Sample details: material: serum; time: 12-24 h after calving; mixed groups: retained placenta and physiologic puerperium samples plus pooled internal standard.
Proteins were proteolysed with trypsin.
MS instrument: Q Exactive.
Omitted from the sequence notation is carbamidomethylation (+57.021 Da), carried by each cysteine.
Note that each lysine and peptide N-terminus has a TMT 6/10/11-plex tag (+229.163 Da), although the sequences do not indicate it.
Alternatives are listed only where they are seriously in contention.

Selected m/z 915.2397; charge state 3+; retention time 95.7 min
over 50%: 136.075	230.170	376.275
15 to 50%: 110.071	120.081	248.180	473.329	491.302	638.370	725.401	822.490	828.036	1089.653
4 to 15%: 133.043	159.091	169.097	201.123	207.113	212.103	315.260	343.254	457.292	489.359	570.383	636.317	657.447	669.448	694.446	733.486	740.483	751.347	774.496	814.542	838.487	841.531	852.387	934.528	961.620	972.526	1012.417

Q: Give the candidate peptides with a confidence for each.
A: LNLVATPLFVKPGIPYSVK (0.99)

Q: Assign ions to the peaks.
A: 120.081: immonium F | 136.075: immonium Y | 230.170: tag ion | 315.260: a1 | 343.254: b1 | 376.275: y1 | 457.292: b2 | 570.383: b3 | 669.448: b4 | 740.483: b5 | 814.542: internal-PLFVK | 822.490: y5 | 828.036: b11^2+ | 841.531: b6 | 961.620: b14^2+ | 1089.653: y8